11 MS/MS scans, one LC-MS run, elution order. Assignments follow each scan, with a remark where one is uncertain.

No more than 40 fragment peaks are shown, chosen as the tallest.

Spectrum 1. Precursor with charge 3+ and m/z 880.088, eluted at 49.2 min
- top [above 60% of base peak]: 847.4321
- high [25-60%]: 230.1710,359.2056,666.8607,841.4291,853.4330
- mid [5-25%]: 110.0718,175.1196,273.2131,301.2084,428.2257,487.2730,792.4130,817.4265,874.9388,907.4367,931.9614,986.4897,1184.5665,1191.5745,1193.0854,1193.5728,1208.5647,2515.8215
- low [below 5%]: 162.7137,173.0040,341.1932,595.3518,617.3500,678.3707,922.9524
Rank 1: (+229.16)-AGESANTK(+229.16)DSVDDNHLS(+79.97)PSR, 0.85
Mods: a TMT 6/10/11-plex tag on the N-terminus, a TMT 6/10/11-plex tag on K8 and phosphorylation on S17
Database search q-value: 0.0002
Protein match: Potassium voltage-gated channel subfamily B member 2 (Kcnb2, A6H8H5)
Protein's organism: Mus musculus
Measured neutral mass: 2637.242 Da
Residues the ladder does not order: G2-E3, S4-D9, S10-D12, H15-S17, P18-S19
Peak labels: immonium H 110.0718 | y1 175.1196 | cleaved tag 230.1710 | a1 273.2131 | b1 301.2084 | y3-18 341.1932 | y3 359.2056 | y4-98 428.2257 | b3 487.2730 | b9(2+) 666.8607 | y6-98 678.3707 | y7-98 792.4130 | b12(2+) 817.4265 | p-98(3+) 847.4321 | b13(2+) 874.9388 | y8-98 907.4367 | b14-18(2+) 922.9524 | b14(2+) 931.9614 | y11-98 1208.5647

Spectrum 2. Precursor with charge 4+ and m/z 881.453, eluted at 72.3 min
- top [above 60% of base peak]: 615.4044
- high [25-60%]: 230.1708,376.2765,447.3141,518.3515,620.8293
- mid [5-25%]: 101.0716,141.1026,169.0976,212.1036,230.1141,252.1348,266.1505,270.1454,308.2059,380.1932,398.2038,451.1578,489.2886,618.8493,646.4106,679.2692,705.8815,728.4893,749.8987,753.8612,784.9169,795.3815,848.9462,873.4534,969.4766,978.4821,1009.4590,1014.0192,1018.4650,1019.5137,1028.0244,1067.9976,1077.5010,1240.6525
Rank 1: (+229.16)-SATPATDGRAT(+79.97)PATEESTVPATQSSALPAAK(+229.16), 0.85
Mods: a TMT 6/10/11-plex tag on the N-terminus, phosphorylation on T11 and a TMT 6/10/11-plex tag on K31
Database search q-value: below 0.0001
Protein match: CaM kinase-like vesicle-associated protein (Camkv, Q3UHL1)
Protein's organism: Mus musculus
Measured neutral mass: 3521.783 Da
Residues the ladder does not order: S1-T3, P4-D7, G8-A13, T14-A26
Peak labels: immonium Q 101.0716 | internal PA-28 141.1026 | internal PA 169.0976 | internal TQ-18 212.1036 | internal TQ 230.1141 | cleaved tag 230.1708 | internal ATP-18 252.1348 | internal ATP 270.1454 | y4(2+) 308.2059 | y1 376.2765 | internal PATQ 398.2038 | y2 447.3141 | internal T(+79.97)PAT 451.1578 | b3 489.2886 | y3 518.3515 | y4 615.4044 | b11-98(2+) 620.8293 | y5 728.4893 | b13(2+) 753.8612 | b14-18(2+) 795.3815 | b7 873.4534 | b18-98(2+) 978.4821 | b18-18(2+) 1018.4650 | b19-98(2+) 1028.0244 | b19-18(2+) 1067.9976 | b11-98 1240.6525

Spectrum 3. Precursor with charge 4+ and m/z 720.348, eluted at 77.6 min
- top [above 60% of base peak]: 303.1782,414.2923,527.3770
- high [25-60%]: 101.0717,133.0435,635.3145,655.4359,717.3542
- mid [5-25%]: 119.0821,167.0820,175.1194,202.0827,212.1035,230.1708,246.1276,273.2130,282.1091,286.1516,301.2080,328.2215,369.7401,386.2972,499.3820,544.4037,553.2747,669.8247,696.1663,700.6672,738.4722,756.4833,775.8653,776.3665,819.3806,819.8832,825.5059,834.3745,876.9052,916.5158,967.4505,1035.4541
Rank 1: (+229.16)-ALIQTC(+57.02)LNSPDS(+79.97)PPRSDPTTDQR, 0.98
Mods: a TMT 6/10/11-plex tag on the N-terminus, carbamidomethylation on C6 and phosphorylation on S12
Protein match: Serum response factor (Srf, Q9JM73)
Protein's organism: Mus musculus
Measured neutral mass: 2877.363 Da
Residues the ladder does not order: L7-S12, P13-D17, P18-D21
Peak labels: immonium Q 101.0717 | immonium C(cam) 133.0435 | y1 175.1194 | internal NS 202.0827 | cleaved tag 230.1708 | a1 273.2130 | y2-17 286.1516 | b1 301.2080 | y2 303.1782 | a2 386.2972 | b2 414.2923 | a3 499.3820 | b3 527.3770 | internal PPRSD 553.2747 | y11(2+) 635.3145 | b4 655.4359 | y12-98(2+) 669.8247 | y6 717.3542 | b5-18 738.4722 | b5 756.4833 | y14-98(2+) 775.8653 | y14-98(2+) M+1 776.3665 | y15-98(2+) 819.3806 | y15-98(2+) M+1 819.8832 | b6 916.5158

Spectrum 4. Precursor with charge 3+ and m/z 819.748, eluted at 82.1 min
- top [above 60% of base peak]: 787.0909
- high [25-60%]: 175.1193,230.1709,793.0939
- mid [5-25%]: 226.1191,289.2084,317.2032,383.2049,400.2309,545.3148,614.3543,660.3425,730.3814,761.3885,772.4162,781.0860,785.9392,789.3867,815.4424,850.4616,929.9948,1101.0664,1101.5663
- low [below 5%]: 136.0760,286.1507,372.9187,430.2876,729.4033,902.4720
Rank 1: (+229.16)-SIDDEITEAK(+229.16)S(+79.97)GTATPQR, 0.85 or (+229.16)-SIDDEITEAK(+229.16)SGTAT(+79.97)PQR, 0.05 or (+229.16)-SIDDEIT(+79.97)EAK(+229.16)SGTATPQR, 0.05
Positional isomers that this scan does not fully resolve.
Mods: a TMT 6/10/11-plex tag on the N-terminus, a TMT 6/10/11-plex tag on K10 and phosphorylation on S11
Protein match: 5'-AMP-activated protein kinase catalytic subunit alpha-1 (Prkaa1, Q5EG47)
Protein's organism: Mus musculus
Measured neutral mass: 2456.222 Da
Residues the ladder does not order: T7-S11, G12-T15, P16-Q17
Peak labels under the best match: y1 175.1193 | internal PQ 226.1191 | cleaved tag 230.1709 | y2-17 286.1507 | a1 289.2084 | b1 317.2032 | y3-17 383.2049 | y3 400.2309 | b2 430.2876 | b3 545.3148 | y10-98(2+) 614.3543 | b4 660.3425 | y12-98(2+) 729.4033 | y7 730.3814 | a5 761.3885 | b10-17(2+) 772.4162 | y13-98(2+) 785.9392 | p-98(3+) 787.0909 | b5 789.3867 | b11-98(2+) 815.4424 | y14-98(2+) 850.4616 | b6 902.4720 | b14-98(2+) 929.9948

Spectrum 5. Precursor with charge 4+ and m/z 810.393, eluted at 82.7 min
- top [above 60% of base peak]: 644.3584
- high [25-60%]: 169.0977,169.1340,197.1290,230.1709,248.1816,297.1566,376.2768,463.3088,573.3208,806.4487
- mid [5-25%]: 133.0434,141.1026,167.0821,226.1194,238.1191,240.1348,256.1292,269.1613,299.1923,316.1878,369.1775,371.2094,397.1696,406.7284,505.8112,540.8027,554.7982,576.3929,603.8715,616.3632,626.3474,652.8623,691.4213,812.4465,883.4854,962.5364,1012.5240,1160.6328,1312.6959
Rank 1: (+229.16)-AAGGSAPAAESC(+57.02)PSAPAGAST(+79.97)PTGVDDLSK(+229.16), 0.35 or (+229.16)-AAGGSAPAAES(+79.97)C(+57.02)PSAPAGASTPTGVDDLSK(+229.16), 0.30 or (+229.16)-AAGGSAPAAESC(+57.02)PS(+79.97)APAGASTPTGVDDLSK(+229.16), 0.15 or (+229.16)-AAGGSAPAAESC(+57.02)PSAPAGAS(+79.97)TPTGVDDLSK(+229.16), 0.10
Positional isomers that this scan does not fully resolve.
Protein match: Coiled-coil domain-containing protein 85A (Ccdc85a, Q5SP85)
Protein's organism: Mus musculus
Measured neutral mass: 3237.543 Da
Peak labels under the best match: immonium C(cam) 133.0434 | internal AP-28 141.1026 | internal AP 169.0977 | internal PAG 226.1194 | cleaved tag 230.1709 | internal SAP-18 238.1191 | internal APA 240.1348 | internal SAP 256.1292 | internal APAG 297.1566 | internal PAAE 369.1775 | y1 376.2768 | y2 463.3088 | b5 573.3208 | y3 576.3929 | a6 616.3632 | b6-18 626.3474 | b6 644.3584 | y4 691.4213 | y5 806.4487 | b8 812.4465 | b9 883.4854 | y7 962.5364 | b10 1012.5240 | y9 1160.6328

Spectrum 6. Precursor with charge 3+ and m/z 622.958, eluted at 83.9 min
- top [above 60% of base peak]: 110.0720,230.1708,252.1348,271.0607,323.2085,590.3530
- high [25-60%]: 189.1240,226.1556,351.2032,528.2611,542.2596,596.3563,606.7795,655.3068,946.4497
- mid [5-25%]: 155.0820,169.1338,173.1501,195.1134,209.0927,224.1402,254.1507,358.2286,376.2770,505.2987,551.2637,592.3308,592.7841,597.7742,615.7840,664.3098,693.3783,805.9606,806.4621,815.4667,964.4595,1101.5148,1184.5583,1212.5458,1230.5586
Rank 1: (+229.16)-QFSTS(+79.97)SDHEPPGVLG, 0.60 or (+229.16)-QFSTSS(+79.97)DHEPPGVLG, 0.35
Positional isomers that this scan does not fully resolve.
Protein match: TBC1 domain family member 9B (Tbc1d9b, Q5SVR0)
Protein's organism: Mus musculus
Measured neutral mass: 1865.852 Da
Peak labels under the best match: immonium H 110.0720 | y2 189.1240 | cleaved tag 230.1708 | internal PPG 252.1348 | internal PGV 254.1507 | internal PPGV 351.2032 | b1 358.2286 | b2 505.2987 | b8-98(2+) 551.2637 | b3 592.3308 | b9-98(2+) 615.7840 | b10-98(2+) 664.3098 | b4 693.3783 | b7-98 964.4595 | b8-98 1101.5148 | b9-98 1230.5586

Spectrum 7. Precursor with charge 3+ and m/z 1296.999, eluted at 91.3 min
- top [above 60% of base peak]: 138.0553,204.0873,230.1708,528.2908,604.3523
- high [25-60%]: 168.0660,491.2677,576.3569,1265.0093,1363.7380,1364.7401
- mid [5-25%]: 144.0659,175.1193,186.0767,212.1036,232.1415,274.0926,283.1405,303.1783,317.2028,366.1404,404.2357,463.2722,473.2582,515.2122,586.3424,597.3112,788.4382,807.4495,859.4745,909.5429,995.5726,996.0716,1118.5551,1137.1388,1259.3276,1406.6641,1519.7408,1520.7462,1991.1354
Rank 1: (+229.16)-SSSLPSASGDSSNLPNAPATK(+229.16)PSIASTPLS(+79.97)PQAGR, 0.98
Mods: a TMT 6/10/11-plex tag on the N-terminus, a TMT 6/10/11-plex tag on K21 and phosphorylation on S30
Measured neutral mass: 3887.975 Da
Residues the ladder does not order: P5-S6, S8-D10, S11-N13, P15-S30, P31-Q32
Peak labels: y1 175.1193 | internal PN 212.1036 | cleaved tag 230.1708 | y2 232.1415 | internal PNA 283.1405 | y3 303.1783 | b1 317.2028 | b2 404.2357 | a3 463.2722 | b3-18 473.2582 | b3 491.2677 | internal PSASGD 515.2122 | y5 528.2908 | a4 576.3569 | b4-18 586.3424 | y6-98 597.3112 | b4 604.3523 | b6 788.4382 | y8-98 807.4495 | b7 859.4745 | y18-98(2+) 995.5726 | y18-98(2+) M+1 996.0716 | b10 1118.5551 | y14-98 1363.7380 | y14-98 M+1 1364.7401 | b13 1406.6641 | b14 1519.7408 | b14 M+1 1520.7462

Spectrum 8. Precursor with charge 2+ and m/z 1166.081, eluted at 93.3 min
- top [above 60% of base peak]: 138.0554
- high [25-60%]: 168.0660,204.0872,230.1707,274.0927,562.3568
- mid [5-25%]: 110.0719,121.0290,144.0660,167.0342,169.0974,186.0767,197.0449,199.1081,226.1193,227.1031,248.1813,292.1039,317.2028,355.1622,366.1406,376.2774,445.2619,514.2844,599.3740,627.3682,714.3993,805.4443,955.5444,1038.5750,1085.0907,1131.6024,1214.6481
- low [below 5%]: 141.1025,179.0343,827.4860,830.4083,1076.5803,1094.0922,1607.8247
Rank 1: (+229.16)-SQS(+79.97)LSLQM(+15.99)PTQQDWK(+229.16), 0.85 or (+229.16)-SQSLS(+79.97)LQM(+15.99)PTQQDWK(+229.16), 0.10
Positional isomers that this scan does not fully resolve.
Mods: a TMT 6/10/11-plex tag on the N-terminus, phosphorylation on S3, oxidation on M8 and a TMT 6/10/11-plex tag on K15
Protein match: AMP deaminase 3 (Ampd3, O08739)
Protein's organism: Mus musculus
Measured neutral mass: 2330.147 Da
Residues the ladder does not order: S3-M8, P9-Q11, Q12-D13
Peak labels under the best match: cleaved tag 230.1707 | b1 317.2028 | y1 376.2774 | b2 445.2619 | b3-98 514.2844 | y2 562.3568 | b4-98 627.3682 | b5-98 714.3993 | y4 805.4443 | b6-98 827.4860 | b7-98 955.5444 | y7 1131.6024 | y8-64 1214.6481

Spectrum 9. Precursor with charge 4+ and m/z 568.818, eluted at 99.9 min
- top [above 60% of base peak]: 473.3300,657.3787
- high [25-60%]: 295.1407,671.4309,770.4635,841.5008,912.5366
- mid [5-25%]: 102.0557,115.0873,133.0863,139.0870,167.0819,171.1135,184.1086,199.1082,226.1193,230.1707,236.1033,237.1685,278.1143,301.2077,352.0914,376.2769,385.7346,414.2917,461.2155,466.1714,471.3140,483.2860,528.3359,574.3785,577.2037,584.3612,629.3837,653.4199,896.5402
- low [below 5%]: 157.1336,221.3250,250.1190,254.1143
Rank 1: (+229.16)-ALGGELAAIPSS(+79.97)PQPTPK(+229.16), 0.95 or (+229.16)-ALGGELAAIPS(+79.97)SPQPTPK(+229.16), 0.05
Positional isomers that this scan does not fully resolve.
Mods: a TMT 6/10/11-plex tag on the N-terminus, phosphorylation on S12 and a TMT 6/10/11-plex tag on K18
Protein match: Protein piccolo (Pclo, Q9QYX7)
Protein's organism: Mus musculus
Measured neutral mass: 2271.243 Da
Residues the ladder does not order: I9-S12, P13-Q14
Peak labels under the best match: immonium E 102.0557 | internal LG 171.1135 | internal PT 199.1082 | internal PQ 226.1193 | cleaved tag 230.1707 | y2(2+) 237.1685 | b1 301.2077 | internal PSS(+79.97) 352.0914 | y1 376.2769 | b2 414.2917 | b3 471.3140 | y2 473.3300 | y7-98(2+) 483.2860 | b4 528.3359 | y3 574.3785 | internal PSS(+79.97)PQ 577.2037 | a5 629.3837 | y4-18 653.4199 | b5 657.3787 | y4 671.4309 | b6 770.4635 | b7 841.5008 | y6 896.5402 | b8 912.5366

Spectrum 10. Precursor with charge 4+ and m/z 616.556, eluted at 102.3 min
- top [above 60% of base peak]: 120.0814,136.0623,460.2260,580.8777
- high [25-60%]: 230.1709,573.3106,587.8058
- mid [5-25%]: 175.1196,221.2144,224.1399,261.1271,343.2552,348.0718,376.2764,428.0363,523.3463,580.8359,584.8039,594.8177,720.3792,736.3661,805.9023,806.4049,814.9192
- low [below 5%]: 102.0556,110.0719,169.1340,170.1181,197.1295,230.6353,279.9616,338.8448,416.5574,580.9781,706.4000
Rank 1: (+229.16)-DDIFSS(+79.97)LEEEGK(+229.16)DRER, 0.45 or (+229.16)-DDIFS(+79.97)SLEEEGK(+229.16)DRER, 0.45
Positional isomers that this scan does not fully resolve.
Protein match: Emerin (Emd, O08579)
Protein's organism: Mus musculus
Measured neutral mass: 2462.195 Da
Peak labels under the best match: immonium E 102.0556 | immonium F 120.0814 | y1 175.1196 | cleaved tag 230.1709 | y3(2+) 230.6353 | y8(3+) 416.5574 | b2 460.2260 | b3 573.3106 | b4 720.3792

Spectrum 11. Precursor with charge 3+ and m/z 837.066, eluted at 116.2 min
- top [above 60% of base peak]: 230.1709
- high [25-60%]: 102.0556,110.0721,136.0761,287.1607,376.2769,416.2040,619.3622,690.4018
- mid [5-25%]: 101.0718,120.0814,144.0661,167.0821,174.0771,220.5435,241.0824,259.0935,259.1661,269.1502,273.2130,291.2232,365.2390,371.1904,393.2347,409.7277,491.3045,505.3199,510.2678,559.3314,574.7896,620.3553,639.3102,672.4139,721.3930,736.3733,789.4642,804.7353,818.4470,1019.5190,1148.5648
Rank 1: (+229.16)-LESLYS(+79.97)DEEEESVAGADK(+229.16), 0.99
Mods: a TMT 6/10/11-plex tag on the N-terminus, phosphorylation on S6 and a TMT 6/10/11-plex tag on K18
Protein match: Solute carrier family 12 member 4 (Slc12a4, Q9JIS8)
Protein's organism: Mus musculus
Measured neutral mass: 2508.176 Da
Residues the ladder does not order: L1-S3, Y5-S12, G15-A16
Peak labels: immonium E 102.0556 | immonium Y 136.0761 | cleaved tag 230.1709 | y1 376.2769 | y2 491.3045 | b3 559.3314 | y4 619.3622 | b4 672.4139 | y5 690.4018 | y6 789.4642 | b7-98 1019.5190 | b8-98 1148.5648

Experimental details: The sample derives from Mus musculus. Conditions of this sample: method: TMT labelled, phosphopeptide enrichment, LC-MS/MS. The proteins were cleaved with trypsin. Dissociation method: HCD.